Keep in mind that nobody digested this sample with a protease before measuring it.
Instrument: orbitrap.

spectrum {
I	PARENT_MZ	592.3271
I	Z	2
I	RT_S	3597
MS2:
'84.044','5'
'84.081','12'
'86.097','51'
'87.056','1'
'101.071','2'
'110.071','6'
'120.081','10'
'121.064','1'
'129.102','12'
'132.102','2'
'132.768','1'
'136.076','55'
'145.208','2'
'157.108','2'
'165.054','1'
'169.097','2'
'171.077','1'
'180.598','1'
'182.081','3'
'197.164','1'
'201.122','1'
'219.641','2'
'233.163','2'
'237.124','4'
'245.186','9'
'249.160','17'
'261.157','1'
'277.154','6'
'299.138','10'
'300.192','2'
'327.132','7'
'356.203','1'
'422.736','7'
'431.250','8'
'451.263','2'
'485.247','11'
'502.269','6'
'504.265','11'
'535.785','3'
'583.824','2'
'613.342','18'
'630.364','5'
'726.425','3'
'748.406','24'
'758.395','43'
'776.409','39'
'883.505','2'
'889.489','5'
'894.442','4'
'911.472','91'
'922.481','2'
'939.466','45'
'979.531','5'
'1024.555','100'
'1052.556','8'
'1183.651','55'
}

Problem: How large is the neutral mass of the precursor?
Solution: From (m/z − 1.00728) × 2 we get 1182.640 Da.

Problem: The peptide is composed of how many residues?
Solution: Peptide length = 9 residues.

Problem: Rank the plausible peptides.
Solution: RQAEKYYIL
Confidence in the match: 99%
Competing matches: -

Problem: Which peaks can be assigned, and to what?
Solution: 84.044: imm(E-H2O), 84.081: imm(K-NH3), 86.097: imm(L/I), 101.071: imm(Q), 132.102: y_1, 136.076: imm(Y), 245.186: y_2, 356.203: b_3, 485.247: b_4, 613.342: b_5, 748.406: a_6, 758.395: b_6-H2O, 776.409: b_6, 911.472: a_7, 939.466: b_7, 1024.555: a_8, 1052.556: b_8, 1183.651: precursor

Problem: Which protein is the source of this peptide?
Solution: Mannosyl-oligosaccharide 1,2-alpha-mannosidase IB (MAN1A2, O60476), residues 522 to 530.

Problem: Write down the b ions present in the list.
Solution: b3, b4, b5, b6, b7 and b8.

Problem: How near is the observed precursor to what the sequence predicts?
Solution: Error in ppm: -0.1 (calculated m/z 592.3271).

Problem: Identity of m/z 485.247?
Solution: At m/z 485.247: b_4, corresponding to the first 4 residues (RQAE), charge 1+.